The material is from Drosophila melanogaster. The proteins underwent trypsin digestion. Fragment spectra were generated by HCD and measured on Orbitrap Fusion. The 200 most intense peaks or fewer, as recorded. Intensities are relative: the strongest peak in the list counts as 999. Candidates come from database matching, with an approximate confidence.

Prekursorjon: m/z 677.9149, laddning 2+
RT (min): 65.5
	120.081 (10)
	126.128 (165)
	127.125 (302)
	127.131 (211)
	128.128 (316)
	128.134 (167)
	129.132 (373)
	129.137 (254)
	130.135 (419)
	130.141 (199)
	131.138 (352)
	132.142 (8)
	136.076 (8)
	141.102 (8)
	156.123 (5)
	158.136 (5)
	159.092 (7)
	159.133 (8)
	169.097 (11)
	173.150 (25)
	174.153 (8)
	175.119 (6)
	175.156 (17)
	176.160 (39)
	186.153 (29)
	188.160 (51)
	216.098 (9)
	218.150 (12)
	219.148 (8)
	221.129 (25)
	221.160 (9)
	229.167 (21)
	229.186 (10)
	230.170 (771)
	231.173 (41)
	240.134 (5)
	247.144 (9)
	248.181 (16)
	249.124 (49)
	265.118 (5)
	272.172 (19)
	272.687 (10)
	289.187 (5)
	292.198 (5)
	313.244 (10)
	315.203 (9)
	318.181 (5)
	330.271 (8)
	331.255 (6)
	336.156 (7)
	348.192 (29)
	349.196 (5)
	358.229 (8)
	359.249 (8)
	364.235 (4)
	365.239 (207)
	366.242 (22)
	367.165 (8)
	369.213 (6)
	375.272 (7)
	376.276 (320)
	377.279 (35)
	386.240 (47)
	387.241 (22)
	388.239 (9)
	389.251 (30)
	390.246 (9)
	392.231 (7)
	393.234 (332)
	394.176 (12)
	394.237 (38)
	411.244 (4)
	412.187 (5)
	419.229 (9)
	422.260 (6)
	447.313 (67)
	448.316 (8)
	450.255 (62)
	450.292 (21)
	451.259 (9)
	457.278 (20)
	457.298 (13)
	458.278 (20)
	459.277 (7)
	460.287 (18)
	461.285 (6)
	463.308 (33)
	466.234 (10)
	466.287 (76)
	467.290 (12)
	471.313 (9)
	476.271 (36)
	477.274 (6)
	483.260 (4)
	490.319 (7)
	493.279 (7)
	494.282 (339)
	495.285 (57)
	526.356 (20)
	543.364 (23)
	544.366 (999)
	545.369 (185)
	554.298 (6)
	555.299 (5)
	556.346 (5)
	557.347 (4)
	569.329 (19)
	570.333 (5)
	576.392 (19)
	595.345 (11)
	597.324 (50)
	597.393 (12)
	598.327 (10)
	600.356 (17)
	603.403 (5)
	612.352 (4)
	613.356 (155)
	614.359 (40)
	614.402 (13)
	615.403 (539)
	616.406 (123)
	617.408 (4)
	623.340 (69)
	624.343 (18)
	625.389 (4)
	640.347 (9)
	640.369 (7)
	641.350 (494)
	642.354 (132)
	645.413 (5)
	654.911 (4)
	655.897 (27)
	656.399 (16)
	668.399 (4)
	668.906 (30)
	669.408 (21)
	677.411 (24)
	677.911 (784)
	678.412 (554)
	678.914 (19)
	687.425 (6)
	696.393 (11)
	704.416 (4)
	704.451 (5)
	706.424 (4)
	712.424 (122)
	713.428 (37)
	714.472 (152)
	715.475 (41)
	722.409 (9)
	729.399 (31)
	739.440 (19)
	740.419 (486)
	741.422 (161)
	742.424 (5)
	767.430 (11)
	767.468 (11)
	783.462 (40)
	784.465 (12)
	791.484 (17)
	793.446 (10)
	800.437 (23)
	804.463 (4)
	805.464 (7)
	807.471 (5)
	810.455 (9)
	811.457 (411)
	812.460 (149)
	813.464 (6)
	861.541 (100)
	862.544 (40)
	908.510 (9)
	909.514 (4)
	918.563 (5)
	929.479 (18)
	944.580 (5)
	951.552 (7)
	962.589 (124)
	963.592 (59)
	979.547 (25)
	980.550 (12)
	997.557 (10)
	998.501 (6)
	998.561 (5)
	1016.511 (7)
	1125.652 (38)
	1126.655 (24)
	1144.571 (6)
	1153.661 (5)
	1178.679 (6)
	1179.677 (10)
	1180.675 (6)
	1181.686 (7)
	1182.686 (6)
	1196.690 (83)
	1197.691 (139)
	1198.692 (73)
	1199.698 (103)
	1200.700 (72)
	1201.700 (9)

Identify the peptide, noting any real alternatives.
(+229.16)-YTFVAPAK(+229.16) (prob. 90%)

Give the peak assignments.
- 120.081: immonium F
- 126.128: reporter
- 127.125: reporter
- 127.131: reporter
- 128.128: reporter
- 128.134: reporter
- 129.132: reporter
- 129.137: reporter
- 130.135: reporter
- 130.141: reporter
- 131.138: reporter
- 132.142: reporter isotope
- 136.076: immonium Y
- 141.102: internal AP-CO
- 169.097: internal AP
- 219.148: internal FV-CO
- 221.129: internal TF-CO
- 230.170: tag ion
- 231.173: tag ion isotope
- 240.134: internal APA
- 247.144: internal FV
- 249.124: internal TF
- 318.181: internal FVA
- 348.192: internal TFV
- 349.196: internal TFV isotope
- 359.249: y1-NH3
- 365.239: a1
- 366.242: a1 isotope
- 376.276: y1
- 377.279: y1 isotope
- 393.234: b1
- 394.237: b1 isotope
- 419.229: internal TFVA
- 447.313: y2
- 448.316: y2 isotope
- 466.287: a2
- 467.290: a2 isotope
- 476.271: b2-H2O
- 477.274: b2-H2O isotope
- 494.282: b2
- 495.285: b2 isotope
- 526.356: y3-H2O
- 544.366: y3
- 545.369: y3 isotope
- 597.393: y4-H2O
- 613.356: a3
- 614.359: a3 isotope
- 615.403: y4
- 616.406: y4 isotope
- 617.408: y4 2nd isotope
- 623.340: b3-H2O
- 624.343: b3-H2O isotope
- 641.350: b3
- 642.354: b3 isotope
- 668.906: precursor-H2O²⁺
- 669.408: precursor-H2O²⁺ isotope
- 677.911: precursor²⁺
- 678.412: precursor²⁺ isotope
- 678.914: precursor²⁺ 2nd isotope
- 712.424: a4
- 713.428: a4 isotope
- 714.472: y5
- 715.475: y5 isotope
- 722.409: b4-H2O
- 740.419: b4
- 741.422: b4 isotope
- 742.424: b4 2nd isotope
- 783.462: a5
- 784.465: a5 isotope
- 793.446: b5-H2O
- 811.457: b5
- 812.460: b5 isotope
- 813.464: b5 2nd isotope
- 861.541: y6
- 862.544: y6 isotope
- 908.510: b6
- 909.514: b6 isotope
- 944.580: y7-H2O
- 951.552: a7
- 962.589: y7
- 963.592: y7 isotope
- 979.547: b7
- 980.550: b7 isotope
Probably co-isolated: (+229.16)-QLEEAESQVSQLSK(+229.16) (3+, m/z 678.71): y2 463.308, b2 471.313, y3 576.392, b3 600.356, y4 704.451, b4 729.399, y5 791.484, b5 800.437, b6 929.479, b7 1016.511, b8 1144.571